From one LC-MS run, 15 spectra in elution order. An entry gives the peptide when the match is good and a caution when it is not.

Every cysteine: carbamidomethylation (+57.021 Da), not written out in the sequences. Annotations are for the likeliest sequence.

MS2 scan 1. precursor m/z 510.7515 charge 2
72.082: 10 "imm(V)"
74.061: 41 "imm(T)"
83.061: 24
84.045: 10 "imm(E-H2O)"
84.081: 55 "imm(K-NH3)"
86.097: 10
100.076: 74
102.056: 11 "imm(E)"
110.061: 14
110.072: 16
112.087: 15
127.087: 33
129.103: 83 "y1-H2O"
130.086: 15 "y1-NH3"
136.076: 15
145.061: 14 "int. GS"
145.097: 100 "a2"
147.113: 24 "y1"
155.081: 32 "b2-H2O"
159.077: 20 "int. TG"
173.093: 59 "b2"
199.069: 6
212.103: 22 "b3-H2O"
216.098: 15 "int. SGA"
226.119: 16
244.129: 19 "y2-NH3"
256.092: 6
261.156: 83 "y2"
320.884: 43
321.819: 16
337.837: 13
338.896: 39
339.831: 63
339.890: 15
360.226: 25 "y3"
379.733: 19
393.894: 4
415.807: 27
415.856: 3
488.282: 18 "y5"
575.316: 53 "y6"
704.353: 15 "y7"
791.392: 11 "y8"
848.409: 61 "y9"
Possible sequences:
  ATGSESGAVNK (confidence 99%)

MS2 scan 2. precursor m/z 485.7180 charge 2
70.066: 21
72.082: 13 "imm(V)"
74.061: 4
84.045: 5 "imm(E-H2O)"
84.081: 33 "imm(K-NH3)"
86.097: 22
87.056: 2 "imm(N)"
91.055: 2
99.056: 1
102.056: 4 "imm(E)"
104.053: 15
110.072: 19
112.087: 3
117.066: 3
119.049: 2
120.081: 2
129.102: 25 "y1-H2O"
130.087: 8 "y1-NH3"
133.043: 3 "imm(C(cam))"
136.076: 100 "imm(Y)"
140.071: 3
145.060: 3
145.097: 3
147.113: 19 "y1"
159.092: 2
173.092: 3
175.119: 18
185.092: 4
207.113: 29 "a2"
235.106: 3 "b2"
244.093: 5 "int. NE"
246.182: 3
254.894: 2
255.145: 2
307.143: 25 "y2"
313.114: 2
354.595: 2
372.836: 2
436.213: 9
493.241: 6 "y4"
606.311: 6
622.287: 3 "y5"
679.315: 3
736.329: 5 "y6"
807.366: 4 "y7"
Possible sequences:
  YANESVCK (confidence 99%)

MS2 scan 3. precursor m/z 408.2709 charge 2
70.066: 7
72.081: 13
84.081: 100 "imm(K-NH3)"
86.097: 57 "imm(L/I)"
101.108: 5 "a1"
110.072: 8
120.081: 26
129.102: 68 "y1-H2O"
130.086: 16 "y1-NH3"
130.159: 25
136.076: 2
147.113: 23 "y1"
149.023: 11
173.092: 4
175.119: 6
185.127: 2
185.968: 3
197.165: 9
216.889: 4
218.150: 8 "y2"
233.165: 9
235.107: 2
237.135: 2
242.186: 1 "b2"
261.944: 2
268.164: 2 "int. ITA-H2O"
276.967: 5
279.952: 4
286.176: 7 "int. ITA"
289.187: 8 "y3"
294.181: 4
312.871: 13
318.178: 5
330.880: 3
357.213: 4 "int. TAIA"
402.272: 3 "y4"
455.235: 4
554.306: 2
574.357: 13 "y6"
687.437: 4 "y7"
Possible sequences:
  KITAIAAK (confidence 99%)

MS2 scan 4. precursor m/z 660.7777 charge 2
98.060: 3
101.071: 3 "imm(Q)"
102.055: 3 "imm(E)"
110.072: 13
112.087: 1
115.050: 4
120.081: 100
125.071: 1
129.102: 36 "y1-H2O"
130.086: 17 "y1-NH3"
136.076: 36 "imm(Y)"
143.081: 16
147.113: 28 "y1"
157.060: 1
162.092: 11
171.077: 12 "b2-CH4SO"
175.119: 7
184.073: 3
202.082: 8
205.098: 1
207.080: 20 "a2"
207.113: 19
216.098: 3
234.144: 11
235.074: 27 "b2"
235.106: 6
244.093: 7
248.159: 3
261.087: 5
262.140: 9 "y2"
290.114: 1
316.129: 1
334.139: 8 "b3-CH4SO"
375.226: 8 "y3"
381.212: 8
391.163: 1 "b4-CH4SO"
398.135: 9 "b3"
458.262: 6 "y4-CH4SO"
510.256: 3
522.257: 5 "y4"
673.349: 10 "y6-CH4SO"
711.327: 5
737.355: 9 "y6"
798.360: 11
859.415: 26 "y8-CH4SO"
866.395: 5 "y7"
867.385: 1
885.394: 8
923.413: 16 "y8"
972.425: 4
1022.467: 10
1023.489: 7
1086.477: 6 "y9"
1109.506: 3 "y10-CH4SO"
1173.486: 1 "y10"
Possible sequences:
  M(ox)SYGESQM(ox)LDK (confidence 99%)

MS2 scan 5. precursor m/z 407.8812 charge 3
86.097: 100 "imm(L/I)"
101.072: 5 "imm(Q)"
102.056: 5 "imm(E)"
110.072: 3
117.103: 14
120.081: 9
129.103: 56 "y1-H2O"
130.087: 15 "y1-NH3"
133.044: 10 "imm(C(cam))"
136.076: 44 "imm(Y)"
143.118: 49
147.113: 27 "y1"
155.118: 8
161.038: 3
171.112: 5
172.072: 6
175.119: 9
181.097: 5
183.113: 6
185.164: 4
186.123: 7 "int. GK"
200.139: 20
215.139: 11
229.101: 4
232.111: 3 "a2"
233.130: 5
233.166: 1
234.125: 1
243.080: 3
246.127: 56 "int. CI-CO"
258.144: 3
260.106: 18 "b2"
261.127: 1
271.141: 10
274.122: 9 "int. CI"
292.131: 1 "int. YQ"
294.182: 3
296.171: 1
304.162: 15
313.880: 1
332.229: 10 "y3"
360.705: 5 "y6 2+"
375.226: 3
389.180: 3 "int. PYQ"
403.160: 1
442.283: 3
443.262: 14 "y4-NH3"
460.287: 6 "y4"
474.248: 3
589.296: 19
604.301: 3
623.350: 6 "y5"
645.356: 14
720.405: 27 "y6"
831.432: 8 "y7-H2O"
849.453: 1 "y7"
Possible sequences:
  VCIEPYQGKK (confidence 99%)

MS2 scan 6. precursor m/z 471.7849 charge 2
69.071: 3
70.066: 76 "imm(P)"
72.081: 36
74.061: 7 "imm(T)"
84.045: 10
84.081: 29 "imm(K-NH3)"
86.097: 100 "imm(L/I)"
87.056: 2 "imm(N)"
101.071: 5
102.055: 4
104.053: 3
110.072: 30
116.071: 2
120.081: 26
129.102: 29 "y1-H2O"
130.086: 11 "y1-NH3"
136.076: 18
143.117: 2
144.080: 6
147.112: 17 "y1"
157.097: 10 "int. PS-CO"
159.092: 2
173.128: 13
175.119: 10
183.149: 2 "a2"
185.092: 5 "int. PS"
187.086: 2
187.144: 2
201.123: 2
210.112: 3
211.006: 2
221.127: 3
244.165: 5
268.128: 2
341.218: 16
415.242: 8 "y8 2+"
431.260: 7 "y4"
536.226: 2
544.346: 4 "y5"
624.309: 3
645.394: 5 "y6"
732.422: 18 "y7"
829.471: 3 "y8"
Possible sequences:
  IPSTLGNIK (confidence 40%)
  IPSTIGNLK (confidence 40%)
  IPSTLGNLK (confidence 15%)
The sequence fits with Ile and with Leu.

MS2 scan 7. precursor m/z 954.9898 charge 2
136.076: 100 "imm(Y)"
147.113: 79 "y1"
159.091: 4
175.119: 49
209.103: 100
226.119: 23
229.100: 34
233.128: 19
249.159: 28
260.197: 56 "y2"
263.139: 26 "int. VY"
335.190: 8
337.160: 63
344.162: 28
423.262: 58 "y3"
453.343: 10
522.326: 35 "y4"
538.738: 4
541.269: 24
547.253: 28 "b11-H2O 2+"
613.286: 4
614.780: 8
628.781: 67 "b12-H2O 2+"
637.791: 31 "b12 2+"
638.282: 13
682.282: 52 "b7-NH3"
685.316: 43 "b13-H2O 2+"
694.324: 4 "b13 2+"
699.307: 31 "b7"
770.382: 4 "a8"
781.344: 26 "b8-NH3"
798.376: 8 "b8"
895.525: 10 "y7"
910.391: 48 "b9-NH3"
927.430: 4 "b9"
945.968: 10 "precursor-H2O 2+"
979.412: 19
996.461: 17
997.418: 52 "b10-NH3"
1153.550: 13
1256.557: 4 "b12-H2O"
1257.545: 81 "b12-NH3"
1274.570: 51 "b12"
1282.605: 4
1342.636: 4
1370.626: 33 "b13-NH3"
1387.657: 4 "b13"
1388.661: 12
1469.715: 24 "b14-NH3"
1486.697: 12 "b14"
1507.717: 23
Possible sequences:
  QTSSGTHVESPYIVYIK (confidence 99%)

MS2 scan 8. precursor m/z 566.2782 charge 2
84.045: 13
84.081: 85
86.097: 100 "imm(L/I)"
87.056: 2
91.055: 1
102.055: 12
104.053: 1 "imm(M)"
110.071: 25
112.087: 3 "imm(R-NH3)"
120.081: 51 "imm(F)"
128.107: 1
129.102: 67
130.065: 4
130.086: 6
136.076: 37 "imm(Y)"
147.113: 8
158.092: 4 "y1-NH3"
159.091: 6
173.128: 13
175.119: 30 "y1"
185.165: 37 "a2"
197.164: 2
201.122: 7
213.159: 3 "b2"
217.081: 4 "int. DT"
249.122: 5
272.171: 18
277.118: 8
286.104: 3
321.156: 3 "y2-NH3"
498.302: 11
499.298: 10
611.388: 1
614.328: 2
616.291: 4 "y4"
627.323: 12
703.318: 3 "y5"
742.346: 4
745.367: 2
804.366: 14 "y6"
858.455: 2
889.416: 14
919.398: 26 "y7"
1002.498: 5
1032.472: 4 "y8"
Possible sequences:
  VLDTSFMYR (confidence 99%)

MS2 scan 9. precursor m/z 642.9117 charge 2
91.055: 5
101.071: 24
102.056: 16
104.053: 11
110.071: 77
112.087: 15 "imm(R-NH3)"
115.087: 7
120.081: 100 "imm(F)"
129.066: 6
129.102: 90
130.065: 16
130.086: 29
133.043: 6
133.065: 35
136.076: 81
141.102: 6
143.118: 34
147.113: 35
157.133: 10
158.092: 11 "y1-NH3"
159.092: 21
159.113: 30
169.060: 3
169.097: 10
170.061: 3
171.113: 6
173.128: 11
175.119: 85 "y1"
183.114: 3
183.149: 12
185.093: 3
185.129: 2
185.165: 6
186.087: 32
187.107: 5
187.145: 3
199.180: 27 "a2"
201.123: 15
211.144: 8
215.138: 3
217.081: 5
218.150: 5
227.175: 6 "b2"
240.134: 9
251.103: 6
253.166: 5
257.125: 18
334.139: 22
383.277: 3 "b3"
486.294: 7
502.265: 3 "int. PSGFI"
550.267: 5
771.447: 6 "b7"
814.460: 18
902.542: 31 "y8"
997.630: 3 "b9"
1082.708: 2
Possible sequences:
  ILRPSGFILIR (confidence 45%)
  ILRPSGFIIIR (confidence 45%)
The sequence fits with Ile and with Leu.

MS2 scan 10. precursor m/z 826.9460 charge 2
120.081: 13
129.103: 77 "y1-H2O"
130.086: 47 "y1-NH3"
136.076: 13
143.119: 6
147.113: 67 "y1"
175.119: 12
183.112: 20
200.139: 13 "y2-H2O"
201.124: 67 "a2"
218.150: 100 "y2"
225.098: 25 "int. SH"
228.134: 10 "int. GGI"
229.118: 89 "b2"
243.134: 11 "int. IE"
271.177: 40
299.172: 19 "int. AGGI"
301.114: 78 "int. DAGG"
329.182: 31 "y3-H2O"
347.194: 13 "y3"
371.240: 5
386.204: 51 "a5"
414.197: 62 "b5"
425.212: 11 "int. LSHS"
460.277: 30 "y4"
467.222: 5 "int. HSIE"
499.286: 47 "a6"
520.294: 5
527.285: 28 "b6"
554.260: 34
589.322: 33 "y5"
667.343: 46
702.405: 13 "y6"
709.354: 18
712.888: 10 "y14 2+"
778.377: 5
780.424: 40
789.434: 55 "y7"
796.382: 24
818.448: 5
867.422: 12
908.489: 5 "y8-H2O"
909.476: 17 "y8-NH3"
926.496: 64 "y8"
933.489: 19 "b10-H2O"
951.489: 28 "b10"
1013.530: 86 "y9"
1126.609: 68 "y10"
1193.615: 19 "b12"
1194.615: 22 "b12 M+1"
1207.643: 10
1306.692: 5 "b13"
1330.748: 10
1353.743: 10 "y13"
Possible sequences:
  LDAGGILSHSIELEAK (confidence 99%)

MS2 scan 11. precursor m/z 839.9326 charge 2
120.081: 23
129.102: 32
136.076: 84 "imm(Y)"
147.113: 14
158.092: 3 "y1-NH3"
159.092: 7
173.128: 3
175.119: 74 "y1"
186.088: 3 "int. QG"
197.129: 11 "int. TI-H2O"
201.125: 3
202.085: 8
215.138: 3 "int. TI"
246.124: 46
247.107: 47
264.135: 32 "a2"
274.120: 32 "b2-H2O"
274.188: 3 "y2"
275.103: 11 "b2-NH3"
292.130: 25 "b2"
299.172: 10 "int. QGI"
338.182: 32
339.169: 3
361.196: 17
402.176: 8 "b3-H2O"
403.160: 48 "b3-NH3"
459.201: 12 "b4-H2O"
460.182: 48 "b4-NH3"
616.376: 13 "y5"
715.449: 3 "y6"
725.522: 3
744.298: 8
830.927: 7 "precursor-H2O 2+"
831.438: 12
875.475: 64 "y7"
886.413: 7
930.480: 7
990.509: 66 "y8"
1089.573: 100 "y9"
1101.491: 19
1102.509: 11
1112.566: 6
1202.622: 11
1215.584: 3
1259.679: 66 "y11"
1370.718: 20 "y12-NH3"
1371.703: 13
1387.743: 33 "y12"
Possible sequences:
  QYQGIVDCVQTIVR (confidence 99%)

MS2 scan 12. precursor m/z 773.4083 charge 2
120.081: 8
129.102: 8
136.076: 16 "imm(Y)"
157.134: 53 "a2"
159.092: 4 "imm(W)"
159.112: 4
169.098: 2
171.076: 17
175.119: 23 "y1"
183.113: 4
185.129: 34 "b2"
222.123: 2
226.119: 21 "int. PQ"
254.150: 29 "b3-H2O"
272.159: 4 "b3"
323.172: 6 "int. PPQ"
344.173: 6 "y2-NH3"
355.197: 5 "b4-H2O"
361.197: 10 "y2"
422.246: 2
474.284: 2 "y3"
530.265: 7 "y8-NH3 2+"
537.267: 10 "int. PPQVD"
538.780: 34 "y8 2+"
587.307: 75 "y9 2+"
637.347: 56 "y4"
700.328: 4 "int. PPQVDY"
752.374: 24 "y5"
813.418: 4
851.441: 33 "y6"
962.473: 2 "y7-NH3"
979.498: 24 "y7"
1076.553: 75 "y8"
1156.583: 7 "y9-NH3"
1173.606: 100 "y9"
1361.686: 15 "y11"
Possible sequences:
  ALSTPPQVDYIWR (confidence 99%)

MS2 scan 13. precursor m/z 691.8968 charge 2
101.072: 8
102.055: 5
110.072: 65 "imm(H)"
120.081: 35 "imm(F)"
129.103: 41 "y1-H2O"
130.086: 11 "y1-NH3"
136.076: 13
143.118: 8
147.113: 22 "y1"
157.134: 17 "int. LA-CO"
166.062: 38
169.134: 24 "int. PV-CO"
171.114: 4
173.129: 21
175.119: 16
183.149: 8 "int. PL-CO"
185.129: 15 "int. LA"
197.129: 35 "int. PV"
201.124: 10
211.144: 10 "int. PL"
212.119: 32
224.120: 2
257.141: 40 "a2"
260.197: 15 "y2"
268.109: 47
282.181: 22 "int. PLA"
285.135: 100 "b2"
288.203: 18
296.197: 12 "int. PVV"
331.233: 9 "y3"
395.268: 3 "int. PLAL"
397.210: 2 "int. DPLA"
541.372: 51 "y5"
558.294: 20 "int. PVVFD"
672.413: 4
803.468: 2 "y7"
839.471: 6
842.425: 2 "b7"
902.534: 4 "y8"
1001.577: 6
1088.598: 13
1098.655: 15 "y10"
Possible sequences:
  FHPVVFDPLALK (confidence 99%)

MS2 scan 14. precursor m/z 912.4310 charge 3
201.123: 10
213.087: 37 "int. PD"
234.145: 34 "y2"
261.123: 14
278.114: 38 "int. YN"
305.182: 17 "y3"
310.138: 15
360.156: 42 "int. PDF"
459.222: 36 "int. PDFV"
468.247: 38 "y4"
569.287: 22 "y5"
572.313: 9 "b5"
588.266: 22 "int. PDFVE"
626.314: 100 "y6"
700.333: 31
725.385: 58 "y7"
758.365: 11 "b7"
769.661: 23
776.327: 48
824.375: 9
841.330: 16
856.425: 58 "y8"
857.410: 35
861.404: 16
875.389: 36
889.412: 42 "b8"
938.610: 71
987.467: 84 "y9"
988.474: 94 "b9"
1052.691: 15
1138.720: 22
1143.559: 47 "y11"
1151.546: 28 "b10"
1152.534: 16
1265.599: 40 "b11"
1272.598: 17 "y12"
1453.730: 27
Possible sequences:
  IPDFVEGMVYNPTEGVMMVGTYASK (confidence 99%)

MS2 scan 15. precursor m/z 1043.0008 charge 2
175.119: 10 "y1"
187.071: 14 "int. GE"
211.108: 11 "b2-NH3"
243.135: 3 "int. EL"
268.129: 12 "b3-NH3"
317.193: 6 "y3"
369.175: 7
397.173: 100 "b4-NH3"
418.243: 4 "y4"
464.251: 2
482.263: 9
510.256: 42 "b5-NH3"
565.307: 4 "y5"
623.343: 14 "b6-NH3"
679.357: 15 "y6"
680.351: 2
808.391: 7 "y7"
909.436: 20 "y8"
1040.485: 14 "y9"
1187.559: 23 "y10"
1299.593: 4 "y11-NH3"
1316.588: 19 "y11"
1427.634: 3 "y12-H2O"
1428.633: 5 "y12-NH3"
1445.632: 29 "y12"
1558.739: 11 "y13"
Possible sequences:
  LNGELLEEFMTENFTAAR (confidence 99%)

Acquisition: Sample from Arabidopsis thaliana. The enzyme used for digestion was trypsin. Analysis was carried out on Q Exactive.